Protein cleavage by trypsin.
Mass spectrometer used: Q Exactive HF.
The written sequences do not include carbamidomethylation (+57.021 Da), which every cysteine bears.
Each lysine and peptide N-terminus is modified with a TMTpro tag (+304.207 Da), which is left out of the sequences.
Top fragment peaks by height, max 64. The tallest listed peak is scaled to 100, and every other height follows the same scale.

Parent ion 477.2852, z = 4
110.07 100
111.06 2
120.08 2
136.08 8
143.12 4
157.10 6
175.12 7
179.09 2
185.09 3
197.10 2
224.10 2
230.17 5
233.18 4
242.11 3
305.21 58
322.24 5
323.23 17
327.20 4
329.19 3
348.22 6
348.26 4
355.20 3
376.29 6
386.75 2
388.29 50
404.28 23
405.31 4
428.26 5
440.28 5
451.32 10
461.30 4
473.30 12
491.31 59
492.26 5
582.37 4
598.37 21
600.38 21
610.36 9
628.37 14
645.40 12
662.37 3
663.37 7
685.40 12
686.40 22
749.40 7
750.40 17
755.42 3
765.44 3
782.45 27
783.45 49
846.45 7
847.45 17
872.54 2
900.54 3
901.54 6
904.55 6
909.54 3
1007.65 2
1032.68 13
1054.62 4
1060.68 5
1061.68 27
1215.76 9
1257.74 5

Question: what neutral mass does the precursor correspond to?
The expression (m/z − 1.00728) × 4 evaluates to 1905.112 Da.

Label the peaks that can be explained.
175.12 → y1 +R
492.26 → y4 +VM(ox)A
662.37 → y6 +GL
749.40 → y7 +S
846.45 → y8 +P
404.28 → b1 +V
491.31 → b2 +S
628.37 → b3 +H
1060.68 → b4 +K
329.19 → y3-64
428.26 → y4-64
598.37 → y6-64
685.40 → y7-64
782.45 → y8-64
473.30 → b2-18
610.36 → b3-18
376.29 → a1
600.38 → a3
1032.68 → a4
224.10 → internal PSG-18
242.11 → internal PSG
355.20 → internal PSGL
110.07 → Imm-H
305.21 → cleaved tag

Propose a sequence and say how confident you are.
VSHKPSGLVM(ox)AR
Chance of being right: 99%

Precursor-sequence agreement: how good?
+0.1 ppm, based on a calculated m/z of 477.2852.

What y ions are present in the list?
y1, y4, y6, y7 and y8.

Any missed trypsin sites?
There are none.

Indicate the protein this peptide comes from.
Dual specificity mitogen-activated protein kinase kinase 1 (Map2k1, Q01986), residues 85 to 96.